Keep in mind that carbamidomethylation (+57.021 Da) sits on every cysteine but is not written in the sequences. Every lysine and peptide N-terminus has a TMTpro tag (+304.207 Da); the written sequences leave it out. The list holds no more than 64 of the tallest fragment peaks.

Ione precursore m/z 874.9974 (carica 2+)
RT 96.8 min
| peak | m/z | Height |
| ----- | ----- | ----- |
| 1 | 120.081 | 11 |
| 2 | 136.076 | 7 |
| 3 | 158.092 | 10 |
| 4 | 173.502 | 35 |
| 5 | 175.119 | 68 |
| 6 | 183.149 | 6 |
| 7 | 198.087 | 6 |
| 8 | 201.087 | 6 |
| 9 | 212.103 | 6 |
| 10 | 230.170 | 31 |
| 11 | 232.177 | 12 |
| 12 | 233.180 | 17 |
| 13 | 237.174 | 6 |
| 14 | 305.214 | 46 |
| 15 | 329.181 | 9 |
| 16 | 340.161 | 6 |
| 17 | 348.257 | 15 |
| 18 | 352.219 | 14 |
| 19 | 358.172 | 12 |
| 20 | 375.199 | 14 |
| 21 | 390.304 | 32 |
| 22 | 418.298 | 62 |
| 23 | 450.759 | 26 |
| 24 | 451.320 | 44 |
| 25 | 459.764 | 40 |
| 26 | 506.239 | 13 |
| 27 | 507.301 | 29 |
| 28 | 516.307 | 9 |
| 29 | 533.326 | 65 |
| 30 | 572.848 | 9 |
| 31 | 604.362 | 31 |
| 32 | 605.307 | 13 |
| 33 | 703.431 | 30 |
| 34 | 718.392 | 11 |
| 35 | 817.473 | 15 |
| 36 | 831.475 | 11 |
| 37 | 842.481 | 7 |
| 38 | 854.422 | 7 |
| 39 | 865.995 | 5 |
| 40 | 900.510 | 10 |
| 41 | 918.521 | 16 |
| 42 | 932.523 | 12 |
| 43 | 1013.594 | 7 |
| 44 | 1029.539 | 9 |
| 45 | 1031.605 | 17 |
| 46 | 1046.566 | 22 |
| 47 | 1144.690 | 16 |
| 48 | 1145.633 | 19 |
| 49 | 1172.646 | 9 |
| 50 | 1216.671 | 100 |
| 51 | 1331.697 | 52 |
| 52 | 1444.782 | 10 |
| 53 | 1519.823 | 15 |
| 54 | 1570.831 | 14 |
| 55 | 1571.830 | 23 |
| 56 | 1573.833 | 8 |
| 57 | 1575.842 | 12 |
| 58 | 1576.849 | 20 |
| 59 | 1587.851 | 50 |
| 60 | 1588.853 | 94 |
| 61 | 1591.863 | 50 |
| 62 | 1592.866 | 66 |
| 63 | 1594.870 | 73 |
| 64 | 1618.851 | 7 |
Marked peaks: 175.119 -> y1; 375.199 -> y3; 506.239 -> y4; 605.307 -> y5; 718.392 -> y6; 831.475 -> y7; 932.523 -> y8; 1046.566 -> y9; 1145.633 -> y10; 1216.671 -> y11; 1331.697 -> y12; 418.298 -> b1; 533.326 -> b2; 604.362 -> b3; 703.431 -> b4; 817.473 -> b5; 918.521 -> b6; 1031.605 -> b7; 1144.690 -> b8; 158.092 -> y1-NH3; 358.172 -> y3-NH3; 1029.539 -> y9-NH3; 900.510 -> b6-H2O; 1013.594 -> b7-H2O; 390.304 -> a1; 865.995 -> precursor-H2O 2+; 201.087 -> AE internal; 329.181 -> NTL internal; 305.214 -> tag ion
Potential peptides:
* LDAVNTLLVMAER (0.99)
Modified residues: only the fixed ones
Formula: C70[13C]7H134N18[15N]2O23S
Error: -1.4 ppm
Explained intensity: 48%
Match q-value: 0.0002

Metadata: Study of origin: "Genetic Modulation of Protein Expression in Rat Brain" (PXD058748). Organism: Rattus norvegicus. Recorded for this sample: material: whole brain. Peptides were generated by digestion with trypsin. Mass spectrometer: Orbitrap Fusion. Fragmentation method: HCD.